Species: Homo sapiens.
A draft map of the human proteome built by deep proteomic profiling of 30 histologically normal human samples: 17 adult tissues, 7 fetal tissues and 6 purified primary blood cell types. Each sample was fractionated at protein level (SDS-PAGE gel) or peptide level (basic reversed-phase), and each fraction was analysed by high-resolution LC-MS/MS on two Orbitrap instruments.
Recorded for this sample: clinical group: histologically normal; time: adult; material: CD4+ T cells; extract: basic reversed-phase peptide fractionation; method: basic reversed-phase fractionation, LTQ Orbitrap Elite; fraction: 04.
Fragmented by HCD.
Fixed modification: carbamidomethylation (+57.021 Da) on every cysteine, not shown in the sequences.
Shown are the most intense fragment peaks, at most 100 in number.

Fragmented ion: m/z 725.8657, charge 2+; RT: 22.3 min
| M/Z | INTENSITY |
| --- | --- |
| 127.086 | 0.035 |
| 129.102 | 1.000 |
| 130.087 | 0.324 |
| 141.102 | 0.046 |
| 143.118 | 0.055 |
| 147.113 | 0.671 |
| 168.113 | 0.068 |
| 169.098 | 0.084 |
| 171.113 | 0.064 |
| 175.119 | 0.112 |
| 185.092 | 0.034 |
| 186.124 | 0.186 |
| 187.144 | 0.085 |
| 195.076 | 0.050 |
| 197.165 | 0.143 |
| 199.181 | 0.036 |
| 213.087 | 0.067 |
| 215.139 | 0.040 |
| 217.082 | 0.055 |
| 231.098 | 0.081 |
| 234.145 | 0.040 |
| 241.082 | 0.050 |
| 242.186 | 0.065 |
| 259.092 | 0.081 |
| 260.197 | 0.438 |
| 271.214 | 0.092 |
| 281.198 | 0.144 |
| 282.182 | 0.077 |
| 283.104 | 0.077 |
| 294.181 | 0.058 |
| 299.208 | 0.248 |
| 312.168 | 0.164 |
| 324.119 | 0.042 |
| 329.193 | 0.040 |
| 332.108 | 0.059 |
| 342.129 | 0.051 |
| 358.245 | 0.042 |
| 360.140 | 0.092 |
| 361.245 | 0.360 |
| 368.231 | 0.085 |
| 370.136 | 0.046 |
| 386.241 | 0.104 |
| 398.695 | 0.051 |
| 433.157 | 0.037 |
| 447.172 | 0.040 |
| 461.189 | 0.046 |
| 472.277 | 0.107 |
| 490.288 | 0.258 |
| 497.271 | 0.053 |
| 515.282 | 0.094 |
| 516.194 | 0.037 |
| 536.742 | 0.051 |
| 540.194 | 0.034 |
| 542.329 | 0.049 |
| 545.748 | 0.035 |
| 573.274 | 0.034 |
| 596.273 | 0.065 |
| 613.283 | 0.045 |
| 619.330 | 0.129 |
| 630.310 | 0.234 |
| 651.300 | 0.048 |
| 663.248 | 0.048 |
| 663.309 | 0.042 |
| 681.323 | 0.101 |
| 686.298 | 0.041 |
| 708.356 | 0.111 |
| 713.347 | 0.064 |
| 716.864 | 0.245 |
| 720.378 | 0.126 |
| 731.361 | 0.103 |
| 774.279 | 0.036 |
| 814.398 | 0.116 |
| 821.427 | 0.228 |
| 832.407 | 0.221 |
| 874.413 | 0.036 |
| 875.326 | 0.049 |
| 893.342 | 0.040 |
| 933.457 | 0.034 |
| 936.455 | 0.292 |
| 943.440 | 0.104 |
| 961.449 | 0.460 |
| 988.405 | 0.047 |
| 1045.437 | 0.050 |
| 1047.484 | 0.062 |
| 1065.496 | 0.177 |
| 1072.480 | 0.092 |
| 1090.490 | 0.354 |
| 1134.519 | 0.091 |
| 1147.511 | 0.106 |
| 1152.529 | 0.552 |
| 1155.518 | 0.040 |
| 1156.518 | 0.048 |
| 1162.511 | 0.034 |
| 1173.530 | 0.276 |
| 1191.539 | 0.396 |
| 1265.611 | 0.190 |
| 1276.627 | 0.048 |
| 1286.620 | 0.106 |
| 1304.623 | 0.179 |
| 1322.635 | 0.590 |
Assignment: KGLSEDTTEETLK
Estimated confidence: secure, 99%
Modifications: none
Molecular formula: C60H103N15O26
Theoretical neutral mass: 1449.7199 Da
Bond coverage: 12 of 12
Neutral mass: 1449.717 Da
Residues the ladder does not order: none
Assigned peaks:
129.102,y1-H2O
147.113,y1
1322.635,y12
1152.529,y10
961.449,b9
260.197,y2
1191.539,b11
361.245,y3
1090.490,b10
130.087,y1-NH3
936.455,y8
1173.530,b11-H2O
490.288,y4
299.208,b3
716.864,p-H2O++
630.310,b6
821.427,y7
832.407,b8
1265.611,y11
186.124,b2
1304.623,b12
1065.496,y9
281.198,b3-H2O
619.330,y5
720.378,y6
814.398,b8-H2O
472.277,y4-H2O
1286.620,b12-H2O
943.440,b9-H2O
386.241,b4
731.361,b7
515.282,b5
1072.480,b10-H2O
360.140,internal TEE
271.214,a3
1134.519,y10-H2O
368.231,b4-H2O
187.144,internal TL-CO
169.098,b2-NH3
231.098,internal TE
259.092,internal EE
282.182,b3-NH3
168.113,b2-H2O
213.087,internal TE-H2O
596.273,b11++
242.186,y2-H2O
171.113,internal GL
713.347,b7-H2O
1047.484,y9-H2O
332.108,internal SED
143.118,internal GL-CO
217.082,internal SE
497.271,b5-H2O
342.129,internal TEE-H2O
536.742,b10-H2O++
241.082,internal EE-H2O
1276.627,a12
461.189,internal TTEE
613.283,b6-NH3
358.245,a4
447.172,internal EDTT
215.139,internal TL
433.157,internal SEDT
545.748,b10++
933.457,a9